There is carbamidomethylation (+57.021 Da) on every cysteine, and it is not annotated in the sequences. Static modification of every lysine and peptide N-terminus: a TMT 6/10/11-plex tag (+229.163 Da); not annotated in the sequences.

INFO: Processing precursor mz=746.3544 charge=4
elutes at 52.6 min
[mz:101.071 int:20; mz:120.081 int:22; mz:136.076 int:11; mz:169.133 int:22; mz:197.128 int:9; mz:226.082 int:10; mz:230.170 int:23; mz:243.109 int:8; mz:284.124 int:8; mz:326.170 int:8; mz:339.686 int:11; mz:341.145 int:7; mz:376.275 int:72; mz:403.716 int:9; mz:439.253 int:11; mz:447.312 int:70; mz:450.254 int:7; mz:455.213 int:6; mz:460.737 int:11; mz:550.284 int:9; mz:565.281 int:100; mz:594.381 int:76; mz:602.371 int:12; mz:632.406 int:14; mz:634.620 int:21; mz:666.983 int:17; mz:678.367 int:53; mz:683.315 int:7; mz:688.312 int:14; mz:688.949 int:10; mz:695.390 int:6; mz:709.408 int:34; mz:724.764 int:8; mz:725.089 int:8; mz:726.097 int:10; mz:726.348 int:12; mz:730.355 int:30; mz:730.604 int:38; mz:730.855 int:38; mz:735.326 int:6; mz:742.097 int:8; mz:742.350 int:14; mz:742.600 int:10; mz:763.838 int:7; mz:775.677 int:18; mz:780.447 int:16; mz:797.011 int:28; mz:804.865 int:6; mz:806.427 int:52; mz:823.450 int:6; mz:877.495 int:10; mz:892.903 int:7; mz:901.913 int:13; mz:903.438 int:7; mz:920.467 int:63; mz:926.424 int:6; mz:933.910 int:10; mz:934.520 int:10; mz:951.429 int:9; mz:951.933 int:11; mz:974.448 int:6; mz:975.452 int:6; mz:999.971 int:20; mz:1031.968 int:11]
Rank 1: GYDLQNPVEENIFDM[+15.9949]GPADFAK with a calcium ion in place of two protons (+37.947 Da) (unlocalised)
Reliability: 90%
Neutral mass: 2981.388 Da
Ion assignments: 376.275 [y1] | 447.312 [y2] | 594.381 [y3] | 709.408 [y4] | 780.447 [y5] | 877.495 [y6] | 439.253 [y6 2+] | 934.520 [y7] | 804.865 [y12 2+] | 933.910 [y14 2+] | 1031.968 [y16 2+] | 450.254 [b2] | 565.281 [b3] | 678.367 [b4] | 806.427 [b5] | 920.467 [b6] | 901.913 [y14-CH4SO 2+] | 999.971 [y16-CH4SO 2+] | 903.438 [b6-NH3] | 730.355 [parent-CH4SO 4+] | 742.097 [parent-NH3 4+] | 169.133 [PV-CO internal] | 197.128 [PV internal] | 243.109 [QN internal] | 284.124 [PAD internal] | 326.170 [PVE internal] | 341.145 [GPAD internal] | 455.213 [PVEE internal] | 101.071 [Imm-Q] | 120.081 [Imm-F] | 136.076 [Imm-Y] | 230.170 [tag ion] | 730.604 [parent-CH4SO 4+ M+1] | 730.855 [parent-CH4SO 4+ M+2] | 742.350 [parent-NH3 4+ M+1] | 742.600 [parent-NH3 4+ M+2]

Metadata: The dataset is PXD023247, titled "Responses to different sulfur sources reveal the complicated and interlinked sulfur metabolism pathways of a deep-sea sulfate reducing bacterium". Species sampled: Oceanidesulfovibrio marinus. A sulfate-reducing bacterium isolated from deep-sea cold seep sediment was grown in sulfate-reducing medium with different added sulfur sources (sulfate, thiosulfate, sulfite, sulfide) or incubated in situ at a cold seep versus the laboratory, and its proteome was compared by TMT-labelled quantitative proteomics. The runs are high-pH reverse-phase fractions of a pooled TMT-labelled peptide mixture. Conditions of this sample: run type: fraction series; strain: CS1; material: cells. For digestion, trypsin was used. Data were collected with HCD fragmentation on Q Exactive Plus.